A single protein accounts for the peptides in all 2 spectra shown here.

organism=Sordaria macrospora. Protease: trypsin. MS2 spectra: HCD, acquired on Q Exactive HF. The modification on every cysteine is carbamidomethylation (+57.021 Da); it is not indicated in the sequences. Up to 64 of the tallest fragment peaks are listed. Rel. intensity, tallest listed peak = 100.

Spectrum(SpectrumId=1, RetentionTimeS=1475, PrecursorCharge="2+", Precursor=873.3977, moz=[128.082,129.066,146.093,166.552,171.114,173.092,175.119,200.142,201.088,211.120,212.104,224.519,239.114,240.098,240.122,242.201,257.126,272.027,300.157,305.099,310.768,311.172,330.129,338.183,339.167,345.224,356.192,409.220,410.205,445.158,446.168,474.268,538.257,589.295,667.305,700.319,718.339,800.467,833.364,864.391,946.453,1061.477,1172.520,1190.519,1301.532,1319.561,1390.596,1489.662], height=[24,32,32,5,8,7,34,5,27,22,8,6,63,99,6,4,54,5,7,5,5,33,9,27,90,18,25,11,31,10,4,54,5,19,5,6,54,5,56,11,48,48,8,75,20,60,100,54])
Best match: QQVAEEDIDEDEAVR
Certainty: 0.99
Labelled peaks: 171.114 internal-VA, 173.092 internal-AE-28, 175.119 y1, 201.088 internal-AE, 239.114 b2-18, 240.098 b2-17, 257.126 b2, 300.157 internal-VAE, 330.129 internal-AEE, 338.183 b3-18, 339.167 b3-17, 345.224 y3, 356.192 b3, 409.220 b4-18, 410.205 b4-17, 445.158 internal-AEED, 474.268 y4, 538.257 b5-18, 589.295 y5, 667.305 b6-18, 718.339 y6, 833.364 y7, 864.391 parent-18^2+, 946.453 y8, 1061.477 y9, 1190.519 y10, 1319.561 y11, 1390.596 y12, 1489.662 y13

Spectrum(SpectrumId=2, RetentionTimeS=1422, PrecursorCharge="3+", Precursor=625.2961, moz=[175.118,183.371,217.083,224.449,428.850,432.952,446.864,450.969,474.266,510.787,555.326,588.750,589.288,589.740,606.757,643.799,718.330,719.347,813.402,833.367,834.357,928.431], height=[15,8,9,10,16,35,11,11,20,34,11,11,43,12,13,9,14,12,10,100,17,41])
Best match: KQQVAEEDIDEDEAVR
Certainty: 0.99
Labelled peaks: 175.118 y1, 474.266 y4, 555.326 b5, 589.288 y5, 718.330 y6, 813.402 b7, 833.367 y7, 928.431 b8

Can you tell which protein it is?
DUF7721 domain-containing protein (SMACR_00186, A0A8S9A4J2).

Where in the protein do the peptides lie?
KQQVAEEDIDEDEAVR (104-119), QQVAEEDIDEDEAVR (105-119).

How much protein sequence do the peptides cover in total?
Residues covered: 16; residues in the protein: 249; coverage: 6%.